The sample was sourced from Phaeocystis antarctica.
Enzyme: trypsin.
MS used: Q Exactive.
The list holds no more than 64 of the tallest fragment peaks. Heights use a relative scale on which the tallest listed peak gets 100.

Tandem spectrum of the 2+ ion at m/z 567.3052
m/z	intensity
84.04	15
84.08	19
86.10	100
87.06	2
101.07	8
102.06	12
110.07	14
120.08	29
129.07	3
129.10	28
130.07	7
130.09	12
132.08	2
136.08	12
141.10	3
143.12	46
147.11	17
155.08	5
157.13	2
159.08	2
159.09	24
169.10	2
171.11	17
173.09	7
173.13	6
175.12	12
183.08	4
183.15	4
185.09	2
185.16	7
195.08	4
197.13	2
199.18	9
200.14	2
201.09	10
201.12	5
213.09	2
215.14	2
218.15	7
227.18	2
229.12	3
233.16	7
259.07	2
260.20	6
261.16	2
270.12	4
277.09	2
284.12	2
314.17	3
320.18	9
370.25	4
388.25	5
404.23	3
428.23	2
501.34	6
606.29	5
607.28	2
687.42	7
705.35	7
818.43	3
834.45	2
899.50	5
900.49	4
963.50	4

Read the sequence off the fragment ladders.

Taking the precursor at m/z 567.3052 with its charge of 2+, we get a neutral mass of 1132.596 Da.

y fragments, read from the C-terminus, starting with one water and one proton (19.018):
y1 147.11: +128.09 = K
y2 260.20: +113.09 = L/I
y3 388.25: +128.05 = Q
y4 501.34: +113.09 = L/I
y5 687.42: +186.08 = W
y6 834.45: +147.03 = M(+15.99)
y7 963.50: +129.05 = E
Intact peptide (MH+) less the final y ion: 170.10 = possibly A + V, or G + L/I (order not shown)

Putting the steps together: <170.10>EM[+15.9949]WLQLK. This is not a full sequence. Any L could be I.

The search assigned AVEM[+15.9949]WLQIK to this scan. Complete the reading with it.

AV accounts for the 170.10 gap (calc. 170.106).
Total: 1132.595 Da calculated, 1132.596 Da from the precursor.

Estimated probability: 0.99
Fragment ions: Imm-E-H2O at 84.04; Imm-K-NH3 at 84.08; Imm-L/I at 86.10; Imm-Q at 101.07; Imm-E at 102.06; y(1)-H2O at 129.10; y(1)-NH3 at 130.09; a(2) at 143.12; y(1) at 147.11; Imm-W at 159.09; b(2) at 171.11; int(VE-CO) at 201.12; int(VE) at 229.12; int(EM[+15.9949]-H2O) at 259.07; y(2) at 260.20; int(EM[+15.9949]) at 277.09; y(3) at 388.25; int(WLQ) at 428.23; y(4) at 501.34; y(5) at 687.42; y(6) at 834.45; y(7)-CH4SO at 899.50; y(7) at 963.50